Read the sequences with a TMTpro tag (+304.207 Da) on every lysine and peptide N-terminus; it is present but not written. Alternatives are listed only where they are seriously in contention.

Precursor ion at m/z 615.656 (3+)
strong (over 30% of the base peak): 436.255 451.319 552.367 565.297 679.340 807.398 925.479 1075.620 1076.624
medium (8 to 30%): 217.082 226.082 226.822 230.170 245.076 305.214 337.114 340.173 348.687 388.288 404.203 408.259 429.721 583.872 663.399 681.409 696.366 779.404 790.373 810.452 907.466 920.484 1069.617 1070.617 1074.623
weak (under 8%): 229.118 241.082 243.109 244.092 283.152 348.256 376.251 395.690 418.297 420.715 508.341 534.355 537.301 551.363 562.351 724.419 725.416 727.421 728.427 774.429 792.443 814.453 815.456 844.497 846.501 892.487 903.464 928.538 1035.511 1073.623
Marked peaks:
y1: 451.32
y2: 552.37
y3: 681.41
y4: 810.45
y5: 925.48
b1: 436.26
b2: 565.30
b3: 679.34
b4: 807.40
b5: 920.48
b6: 1035.51
y2-H2O: 534.36
y3-H2O: 663.40
y4-H2O: 792.44
y5-H2O: 907.47
b4-NH3: 790.37
b5-NH3: 903.46
a1: 408.26
a2: 537.30
a4: 779.40
a5: 892.49
internal-DE-CO: 217.08
internal-EN-H2O: 226.08
internal-ID: 229.12
internal-NQ: 243.11
internal-EN: 244.09
internal-DE: 245.08
intact tag: 305.21
Ranked matches:
* MENQIDEETK [almost certain, 99%]
Molecular formula: C65[13C]14H131N15[15N]4O28S | Theoretical neutral mass: 1843.9483 Da | Intensity explained: 66% | Bond coverage: 9 of 9 | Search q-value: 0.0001

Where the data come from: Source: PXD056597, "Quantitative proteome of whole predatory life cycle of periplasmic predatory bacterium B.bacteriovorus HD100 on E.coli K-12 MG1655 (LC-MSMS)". Sample source (organism): Bdellovibrio bacteriovorus HD100. The sample: strain: HD100 and K-12 MG1655; material: cell pellet; genotype: wild type; medium: Ca/HEPES buffer. The protease used was trypsin. Which instrument? Orbitrap Fusion Lumos.